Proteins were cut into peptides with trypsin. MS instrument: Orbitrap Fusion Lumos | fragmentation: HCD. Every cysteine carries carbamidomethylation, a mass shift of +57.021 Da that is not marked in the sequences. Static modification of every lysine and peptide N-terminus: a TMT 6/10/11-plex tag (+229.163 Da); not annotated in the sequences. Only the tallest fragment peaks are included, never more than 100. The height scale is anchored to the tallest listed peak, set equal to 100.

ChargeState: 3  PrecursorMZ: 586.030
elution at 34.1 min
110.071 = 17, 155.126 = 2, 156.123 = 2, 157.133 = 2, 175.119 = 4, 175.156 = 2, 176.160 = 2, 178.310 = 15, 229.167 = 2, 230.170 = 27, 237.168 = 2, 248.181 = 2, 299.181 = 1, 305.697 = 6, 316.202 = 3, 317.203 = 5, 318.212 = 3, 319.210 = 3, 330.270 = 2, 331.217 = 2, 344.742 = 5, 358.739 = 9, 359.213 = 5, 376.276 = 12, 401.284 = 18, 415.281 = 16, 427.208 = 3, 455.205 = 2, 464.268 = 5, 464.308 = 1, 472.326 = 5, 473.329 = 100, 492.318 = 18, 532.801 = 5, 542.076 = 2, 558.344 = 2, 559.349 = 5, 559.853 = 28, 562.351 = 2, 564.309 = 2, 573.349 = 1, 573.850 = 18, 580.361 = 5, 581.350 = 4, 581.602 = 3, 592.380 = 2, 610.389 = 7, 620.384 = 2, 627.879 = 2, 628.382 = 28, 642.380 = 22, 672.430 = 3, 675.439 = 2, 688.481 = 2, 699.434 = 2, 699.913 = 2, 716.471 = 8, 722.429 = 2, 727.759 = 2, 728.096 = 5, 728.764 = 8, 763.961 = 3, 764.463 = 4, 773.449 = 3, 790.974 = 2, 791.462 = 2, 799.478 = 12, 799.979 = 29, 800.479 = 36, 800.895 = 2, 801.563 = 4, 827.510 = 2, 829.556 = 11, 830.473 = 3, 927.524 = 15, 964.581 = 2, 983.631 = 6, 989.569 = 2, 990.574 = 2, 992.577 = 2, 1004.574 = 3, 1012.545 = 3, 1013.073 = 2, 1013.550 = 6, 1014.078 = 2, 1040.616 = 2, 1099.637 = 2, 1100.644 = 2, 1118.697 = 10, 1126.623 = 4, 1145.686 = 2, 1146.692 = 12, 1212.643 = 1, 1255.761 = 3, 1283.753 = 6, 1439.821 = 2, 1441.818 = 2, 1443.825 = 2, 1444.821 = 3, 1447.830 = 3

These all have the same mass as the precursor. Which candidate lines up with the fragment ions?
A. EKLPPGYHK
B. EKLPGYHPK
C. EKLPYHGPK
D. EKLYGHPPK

Result: B, EKLPGYHPK. Ion types: b and y; matched: 11 for A, 22 for B, 15 for C and 15 for D.

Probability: 99%
Labelled peaks: 110.071 (imm. H), 230.170 (intact tag), 237.168 (y2^2), 305.697 (y3^2), 331.217 (a1), 358.739 (b2^2), 359.213 (b1), 376.276 (y1), 415.281 (b3^2), 455.205 (internal PGYH), 464.268 (y6^2), 473.329 (y2), 492.318 (b5^2), 573.850 (b6^2), 592.380 (y3-H2O), 610.389 (y3), 642.380 (b7^2), 688.481 (a2), 699.434 (y8^2), 716.471 (b2), 773.449 (y4), 801.563 (a3), 829.556 (b3), 830.473 (y5), 927.524 (y6), 983.631 (b5), 1040.616 (y7), 1118.697 (a6), 1146.692 (b6), 1255.761 (a7), 1283.753 (b7)